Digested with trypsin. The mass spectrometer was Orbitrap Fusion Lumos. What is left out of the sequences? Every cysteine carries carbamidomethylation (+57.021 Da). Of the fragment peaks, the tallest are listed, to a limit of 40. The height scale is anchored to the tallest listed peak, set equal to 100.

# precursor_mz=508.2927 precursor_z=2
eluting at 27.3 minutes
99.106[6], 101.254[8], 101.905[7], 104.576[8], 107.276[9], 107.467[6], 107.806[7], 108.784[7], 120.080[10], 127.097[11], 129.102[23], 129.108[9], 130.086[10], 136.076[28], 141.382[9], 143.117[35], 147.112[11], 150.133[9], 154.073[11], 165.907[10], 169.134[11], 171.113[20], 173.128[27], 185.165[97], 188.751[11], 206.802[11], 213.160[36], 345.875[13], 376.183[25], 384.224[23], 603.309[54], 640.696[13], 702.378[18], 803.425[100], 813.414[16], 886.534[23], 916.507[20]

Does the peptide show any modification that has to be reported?
Modifications to report: none.

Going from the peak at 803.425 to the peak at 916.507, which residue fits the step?
Spacing 113.082 -> leucine or isoleucine (L/I), residue mass 113.084.

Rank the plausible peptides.
  VLTVNINDK [0.99]

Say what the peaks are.
803.425	y7
185.165	a2
603.309	y5
213.160	b2
376.183	y3
129.102	y1-18
916.507	y8
702.378	y6
147.112	y1
130.086	y1-17

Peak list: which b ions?
b2.

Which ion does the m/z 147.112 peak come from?
Ion y1 is the peak at m/z 147.112: the last residue (K), charge 1+.

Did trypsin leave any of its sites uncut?
None were missed.